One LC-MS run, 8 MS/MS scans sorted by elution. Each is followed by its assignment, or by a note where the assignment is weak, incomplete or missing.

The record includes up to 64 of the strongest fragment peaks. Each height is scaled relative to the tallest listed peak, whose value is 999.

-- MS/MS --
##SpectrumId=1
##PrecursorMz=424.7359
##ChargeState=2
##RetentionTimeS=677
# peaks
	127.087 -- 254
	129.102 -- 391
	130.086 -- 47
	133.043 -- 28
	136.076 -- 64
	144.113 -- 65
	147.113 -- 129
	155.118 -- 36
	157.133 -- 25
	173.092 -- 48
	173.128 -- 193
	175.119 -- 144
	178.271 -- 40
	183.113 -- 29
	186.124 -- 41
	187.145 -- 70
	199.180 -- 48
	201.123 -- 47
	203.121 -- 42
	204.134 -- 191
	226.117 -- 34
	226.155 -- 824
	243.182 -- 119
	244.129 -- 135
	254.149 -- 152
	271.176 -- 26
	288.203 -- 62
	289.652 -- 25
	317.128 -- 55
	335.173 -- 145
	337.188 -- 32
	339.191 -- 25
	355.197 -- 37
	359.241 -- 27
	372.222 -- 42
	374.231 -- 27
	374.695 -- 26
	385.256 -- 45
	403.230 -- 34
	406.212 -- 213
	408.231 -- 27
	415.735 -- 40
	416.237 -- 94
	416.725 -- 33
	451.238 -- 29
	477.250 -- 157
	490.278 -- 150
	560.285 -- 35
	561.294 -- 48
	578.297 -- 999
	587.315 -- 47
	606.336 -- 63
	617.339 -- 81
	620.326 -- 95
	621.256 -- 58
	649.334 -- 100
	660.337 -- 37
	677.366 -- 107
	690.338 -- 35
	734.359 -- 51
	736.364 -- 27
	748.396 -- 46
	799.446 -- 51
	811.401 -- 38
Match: no reliable match
Precursor neutral mass: 847.457 Da

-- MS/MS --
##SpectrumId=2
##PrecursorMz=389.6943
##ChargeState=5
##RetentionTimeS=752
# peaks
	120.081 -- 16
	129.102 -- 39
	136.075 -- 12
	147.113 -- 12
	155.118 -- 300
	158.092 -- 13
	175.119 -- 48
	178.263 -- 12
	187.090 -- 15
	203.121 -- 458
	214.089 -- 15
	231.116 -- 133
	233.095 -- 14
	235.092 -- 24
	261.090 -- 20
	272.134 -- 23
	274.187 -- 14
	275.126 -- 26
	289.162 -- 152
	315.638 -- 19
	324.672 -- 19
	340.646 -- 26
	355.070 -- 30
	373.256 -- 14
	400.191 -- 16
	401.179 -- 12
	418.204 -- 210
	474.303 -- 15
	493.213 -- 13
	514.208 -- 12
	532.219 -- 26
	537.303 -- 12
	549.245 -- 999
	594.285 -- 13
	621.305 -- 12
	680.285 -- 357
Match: no confident match
Precursor neutral mass: 1943.435 Da

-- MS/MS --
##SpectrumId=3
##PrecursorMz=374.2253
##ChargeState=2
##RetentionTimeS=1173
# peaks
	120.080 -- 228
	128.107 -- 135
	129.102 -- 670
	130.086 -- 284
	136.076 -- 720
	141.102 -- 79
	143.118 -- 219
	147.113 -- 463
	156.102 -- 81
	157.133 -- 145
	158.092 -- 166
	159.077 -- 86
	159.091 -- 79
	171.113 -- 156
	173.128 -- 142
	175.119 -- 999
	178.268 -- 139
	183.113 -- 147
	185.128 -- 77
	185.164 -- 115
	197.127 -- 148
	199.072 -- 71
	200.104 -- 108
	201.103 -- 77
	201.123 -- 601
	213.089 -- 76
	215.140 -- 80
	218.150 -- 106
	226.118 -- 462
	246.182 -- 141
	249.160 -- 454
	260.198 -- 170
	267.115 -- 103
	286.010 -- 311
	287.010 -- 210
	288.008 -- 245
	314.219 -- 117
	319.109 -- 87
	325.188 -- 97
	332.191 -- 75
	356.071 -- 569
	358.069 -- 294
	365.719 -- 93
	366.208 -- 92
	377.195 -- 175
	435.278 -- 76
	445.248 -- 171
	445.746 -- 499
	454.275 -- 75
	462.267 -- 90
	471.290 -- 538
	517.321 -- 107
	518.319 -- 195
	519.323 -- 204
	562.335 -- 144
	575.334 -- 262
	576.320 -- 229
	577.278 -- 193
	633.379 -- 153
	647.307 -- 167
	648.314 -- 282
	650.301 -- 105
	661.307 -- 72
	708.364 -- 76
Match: no confident match
Precursor neutral mass: 746.436 Da

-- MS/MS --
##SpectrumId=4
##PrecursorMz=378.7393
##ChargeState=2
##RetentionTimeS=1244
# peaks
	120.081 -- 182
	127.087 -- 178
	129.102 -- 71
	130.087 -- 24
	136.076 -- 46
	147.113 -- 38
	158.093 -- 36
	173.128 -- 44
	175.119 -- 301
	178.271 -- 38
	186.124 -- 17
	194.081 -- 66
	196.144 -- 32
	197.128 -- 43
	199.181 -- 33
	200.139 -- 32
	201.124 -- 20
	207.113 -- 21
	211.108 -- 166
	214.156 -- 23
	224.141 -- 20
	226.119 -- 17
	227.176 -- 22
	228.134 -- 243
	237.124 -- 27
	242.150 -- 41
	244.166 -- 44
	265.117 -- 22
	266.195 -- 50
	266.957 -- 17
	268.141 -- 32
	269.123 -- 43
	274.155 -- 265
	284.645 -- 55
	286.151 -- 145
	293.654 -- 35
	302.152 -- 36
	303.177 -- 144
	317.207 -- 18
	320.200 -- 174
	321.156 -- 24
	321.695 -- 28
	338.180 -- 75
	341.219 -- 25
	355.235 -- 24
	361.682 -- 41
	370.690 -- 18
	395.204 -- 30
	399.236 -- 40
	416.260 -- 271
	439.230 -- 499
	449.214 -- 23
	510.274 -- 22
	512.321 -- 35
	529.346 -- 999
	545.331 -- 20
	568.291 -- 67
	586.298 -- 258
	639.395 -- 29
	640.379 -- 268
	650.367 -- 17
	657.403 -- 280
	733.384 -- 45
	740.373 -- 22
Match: unidentified
Precursor neutral mass: 755.464 Da

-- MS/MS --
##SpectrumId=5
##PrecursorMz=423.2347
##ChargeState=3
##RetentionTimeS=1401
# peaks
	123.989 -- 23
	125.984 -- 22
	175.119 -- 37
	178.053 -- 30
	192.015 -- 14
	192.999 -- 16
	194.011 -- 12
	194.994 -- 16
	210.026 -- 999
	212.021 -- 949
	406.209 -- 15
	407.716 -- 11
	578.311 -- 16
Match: none found
Precursor neutral mass: 1266.682 Da

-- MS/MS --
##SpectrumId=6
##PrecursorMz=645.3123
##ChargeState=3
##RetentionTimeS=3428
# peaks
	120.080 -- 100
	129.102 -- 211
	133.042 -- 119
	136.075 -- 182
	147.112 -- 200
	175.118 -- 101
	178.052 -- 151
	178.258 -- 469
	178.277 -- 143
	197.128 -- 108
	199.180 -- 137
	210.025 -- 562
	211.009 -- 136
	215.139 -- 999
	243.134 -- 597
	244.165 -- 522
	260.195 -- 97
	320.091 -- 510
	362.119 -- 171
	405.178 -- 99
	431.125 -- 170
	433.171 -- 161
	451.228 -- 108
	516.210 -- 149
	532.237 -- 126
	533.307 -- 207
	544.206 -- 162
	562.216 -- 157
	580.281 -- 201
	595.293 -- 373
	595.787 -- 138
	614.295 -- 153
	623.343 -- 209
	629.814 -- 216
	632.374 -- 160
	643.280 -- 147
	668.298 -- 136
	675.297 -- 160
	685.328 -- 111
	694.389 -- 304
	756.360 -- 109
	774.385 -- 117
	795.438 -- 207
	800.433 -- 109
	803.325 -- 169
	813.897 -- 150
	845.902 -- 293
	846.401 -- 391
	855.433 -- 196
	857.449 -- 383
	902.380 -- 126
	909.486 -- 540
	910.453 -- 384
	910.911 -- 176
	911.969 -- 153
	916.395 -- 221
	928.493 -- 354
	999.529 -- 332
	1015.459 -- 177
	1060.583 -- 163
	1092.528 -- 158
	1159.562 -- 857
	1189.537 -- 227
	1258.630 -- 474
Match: unidentified
Precursor neutral mass: 1932.915 Da
A peptide near this m/z would explain some peaks: IEGDM[Oxidation]IVC[Carbamidomethyl]AAYAHELPK (3+, m/z 644.98): y1 147.112, b2 243.134, y2 244.165, b5 562.216, b6 675.297, y6 694.389, y7 857.449, y8 928.493, y9 999.529, y10 1159.562, y11 1258.630

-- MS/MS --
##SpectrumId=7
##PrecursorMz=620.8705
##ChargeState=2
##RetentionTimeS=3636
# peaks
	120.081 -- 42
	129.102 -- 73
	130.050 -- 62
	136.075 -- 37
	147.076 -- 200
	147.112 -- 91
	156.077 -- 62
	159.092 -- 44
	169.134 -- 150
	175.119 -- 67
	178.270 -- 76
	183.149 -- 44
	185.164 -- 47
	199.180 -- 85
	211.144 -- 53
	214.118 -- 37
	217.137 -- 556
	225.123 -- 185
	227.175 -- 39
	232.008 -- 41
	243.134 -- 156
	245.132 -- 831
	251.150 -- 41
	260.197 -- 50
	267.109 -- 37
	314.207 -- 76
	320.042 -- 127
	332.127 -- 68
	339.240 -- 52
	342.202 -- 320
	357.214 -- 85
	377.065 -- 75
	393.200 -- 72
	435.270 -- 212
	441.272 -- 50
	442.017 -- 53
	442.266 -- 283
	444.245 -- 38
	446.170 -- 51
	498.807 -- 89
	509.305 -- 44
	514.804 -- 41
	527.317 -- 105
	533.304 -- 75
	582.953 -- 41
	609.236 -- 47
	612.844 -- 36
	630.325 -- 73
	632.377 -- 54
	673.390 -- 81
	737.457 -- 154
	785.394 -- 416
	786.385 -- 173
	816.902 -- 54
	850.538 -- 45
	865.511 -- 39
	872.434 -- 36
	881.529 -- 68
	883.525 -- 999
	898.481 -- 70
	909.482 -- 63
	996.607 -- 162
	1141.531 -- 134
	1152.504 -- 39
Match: IMIPLKTSPLQ
Confidence in the match: favoured
Alternative assignments: -
Precursor neutral mass: 1239.726 Da
Interpreted peaks:
y1-NH3: 130.050
y1: 147.076
internal-IP-CO: 183.149
internal-IP: 211.144
a2: 217.137
y2-NH3: 243.134
b2: 245.132
internal-PLK: 339.240
y3: 357.214
y8++: 442.266
y4: 444.245
y9++: 498.807
internal-PLKTS: 527.317
y6: 673.390
y8-H2O: 865.511
y8: 883.525
y9: 996.607

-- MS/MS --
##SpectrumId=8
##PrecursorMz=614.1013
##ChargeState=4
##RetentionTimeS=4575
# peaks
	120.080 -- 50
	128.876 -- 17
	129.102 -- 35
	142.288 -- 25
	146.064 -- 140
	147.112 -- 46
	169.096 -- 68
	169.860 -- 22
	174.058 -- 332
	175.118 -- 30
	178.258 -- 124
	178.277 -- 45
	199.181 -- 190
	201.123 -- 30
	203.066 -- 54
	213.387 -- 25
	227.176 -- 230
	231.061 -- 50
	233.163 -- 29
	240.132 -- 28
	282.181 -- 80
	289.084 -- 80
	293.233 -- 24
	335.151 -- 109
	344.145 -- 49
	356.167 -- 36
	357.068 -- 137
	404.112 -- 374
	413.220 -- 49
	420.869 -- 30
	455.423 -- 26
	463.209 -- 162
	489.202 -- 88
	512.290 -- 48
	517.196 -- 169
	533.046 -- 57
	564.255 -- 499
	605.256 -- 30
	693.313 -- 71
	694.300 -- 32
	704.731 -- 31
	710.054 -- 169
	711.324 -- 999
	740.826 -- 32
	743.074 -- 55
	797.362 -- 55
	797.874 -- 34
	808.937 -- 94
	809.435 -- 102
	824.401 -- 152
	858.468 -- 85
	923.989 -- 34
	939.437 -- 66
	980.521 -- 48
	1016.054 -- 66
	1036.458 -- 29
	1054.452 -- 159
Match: ILVPALMVTAEKDIVLRPEMSK
Confidence in the match: probable
Alternative assignments: -
Chemical formula: C110H193N27O31S2
Precursor neutral mass: 2452.376 Da
Interpreted peaks:
y1-H2O: 129.102
y1: 147.112
a2: 199.181
b2: 227.176
y19+++: 710.054
y20+++: 743.074
y14++: 808.937
y14++ isotope: 809.435
y15++: 858.468
y16++: 923.989
y17++: 980.521
y18++: 1016.054

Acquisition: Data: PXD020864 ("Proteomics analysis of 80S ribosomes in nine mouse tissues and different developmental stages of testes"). Species: Mus musculus. The digest was prepared with trypsin. The peptide ions were fragmented by HCD; the mass spectrometer was Orbitrap Fusion Lumos.